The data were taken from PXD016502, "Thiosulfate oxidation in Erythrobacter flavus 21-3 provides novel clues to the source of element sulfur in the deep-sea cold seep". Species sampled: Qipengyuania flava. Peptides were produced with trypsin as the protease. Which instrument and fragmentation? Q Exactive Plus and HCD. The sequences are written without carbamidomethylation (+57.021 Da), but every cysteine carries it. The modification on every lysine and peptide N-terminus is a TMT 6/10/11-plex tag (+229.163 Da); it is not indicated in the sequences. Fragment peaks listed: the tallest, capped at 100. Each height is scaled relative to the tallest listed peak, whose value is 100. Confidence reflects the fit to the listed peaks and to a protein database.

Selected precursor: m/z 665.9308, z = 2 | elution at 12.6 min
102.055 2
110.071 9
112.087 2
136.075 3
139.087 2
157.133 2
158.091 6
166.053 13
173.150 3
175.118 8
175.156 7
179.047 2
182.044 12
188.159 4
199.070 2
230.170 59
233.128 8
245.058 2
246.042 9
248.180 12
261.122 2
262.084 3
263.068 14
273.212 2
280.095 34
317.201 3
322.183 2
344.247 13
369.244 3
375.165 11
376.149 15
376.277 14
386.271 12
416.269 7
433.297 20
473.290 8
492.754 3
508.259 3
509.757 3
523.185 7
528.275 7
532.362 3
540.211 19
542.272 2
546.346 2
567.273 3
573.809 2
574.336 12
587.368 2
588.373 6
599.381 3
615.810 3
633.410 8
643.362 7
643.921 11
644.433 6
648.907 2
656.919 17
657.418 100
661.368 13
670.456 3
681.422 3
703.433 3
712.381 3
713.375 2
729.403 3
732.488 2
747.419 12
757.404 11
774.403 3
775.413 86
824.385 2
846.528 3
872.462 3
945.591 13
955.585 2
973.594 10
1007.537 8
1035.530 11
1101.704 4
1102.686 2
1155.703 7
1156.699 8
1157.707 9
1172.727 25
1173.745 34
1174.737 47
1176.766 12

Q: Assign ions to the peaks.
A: [(112.087, "imm R-NH3"), (230.170, "tag ion"), (376.277, "y1"), (386.271, "b1"), (416.269, "y2-NH3"), (433.297, "y2"), (532.362, "y3"), (599.381, "b3"), (633.410, "y4"), (656.919, "precursor-H2O^2"), (657.418, "precursor-NH3^2"), (681.422, "b4-NH3"), (732.488, "y5"), (846.528, "y6"), (945.591, "y7"), (955.585, "b7")]

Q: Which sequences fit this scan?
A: RVNVTVGK (firm)

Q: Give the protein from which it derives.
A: Probable periplasmic serine endoprotease DegP-like (D0Y83_15700, A0A5P6NFQ4), residues 374 to 381; the same sequence is also encoded elsewhere (other genes: 1).